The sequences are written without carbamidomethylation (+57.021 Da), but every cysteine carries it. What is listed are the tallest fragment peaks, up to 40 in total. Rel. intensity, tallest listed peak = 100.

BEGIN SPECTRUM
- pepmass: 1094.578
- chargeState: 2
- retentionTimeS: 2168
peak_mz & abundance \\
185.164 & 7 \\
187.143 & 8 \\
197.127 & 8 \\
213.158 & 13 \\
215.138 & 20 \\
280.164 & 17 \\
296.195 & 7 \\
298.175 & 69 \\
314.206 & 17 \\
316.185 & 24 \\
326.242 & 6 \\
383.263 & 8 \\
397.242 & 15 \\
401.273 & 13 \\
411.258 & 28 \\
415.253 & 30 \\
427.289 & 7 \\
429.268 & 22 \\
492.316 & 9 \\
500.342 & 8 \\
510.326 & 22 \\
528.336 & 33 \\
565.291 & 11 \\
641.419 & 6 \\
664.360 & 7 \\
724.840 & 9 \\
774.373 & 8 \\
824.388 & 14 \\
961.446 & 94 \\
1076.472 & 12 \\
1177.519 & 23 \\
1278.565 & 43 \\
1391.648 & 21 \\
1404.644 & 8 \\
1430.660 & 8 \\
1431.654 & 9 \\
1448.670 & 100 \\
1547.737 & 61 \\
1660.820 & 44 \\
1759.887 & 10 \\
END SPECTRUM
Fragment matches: {"565.29": "y(5)", "664.36": "y(6) +V", "824.39": "y(7) +C", "961.45": "y(8) +H", "1076.47": "y(9) +D", "1177.52": "y(10) +T", "1278.57": "y(11) +T", "1391.65": "y(12) +L", "1448.67": "y(13) +G", "724.84": "y(13)++", "1547.74": "y(14) +V", "774.37": "y(14)++", "1660.82": "y(15) +I", "1759.89": "y(16) +V", "215.14": "b(2) +IT", "316.19": "b(3) +T", "429.27": "b(4) +L", "528.34": "b(5) +V", "641.42": "b(6) +I", "1430.66": "y(13)-H2O", "1431.65": "y(13)-NH3", "197.13": "b(2)-H2O", "298.18": "b(3)-H2O", "411.26": "b(4)-H2O", "510.33": "b(5)-H2O", "187.14": "a(2)", "401.27": "a(4)", "500.34": "a(5)", "185.16": "int(LV-CO)", "213.16": "int(LV)", "296.20": "int(TLV-H2O)", "314.21": "int(TLV)", "326.24": "int(LVI)", "383.26": "int(IVGL)", "415.25": "int(TTLV)", "427.29": "int(TLVI)"}
Peptide matches:
  ITTLVIVGLTTDHCVSTTTR, probability 0.99
PTMs: only the fixed ones | Formula: C93H162N26O32S | Explained intensity: 94% | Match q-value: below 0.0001 | Protein: Isochorismatase hydrolase (Fjoh_2530, A5FGV3) | Residues: 111-130

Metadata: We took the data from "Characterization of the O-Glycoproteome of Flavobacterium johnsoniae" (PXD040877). Source organism: Flavobacterium johnsoniae UW101. Conditions of this sample: strain: UW101; material: soluble fraction; extract: SDS-PAGE gel bands, trypsin digest. The digest was prepared with trypsin. Data were collected on Orbitrap Fusion Lumos.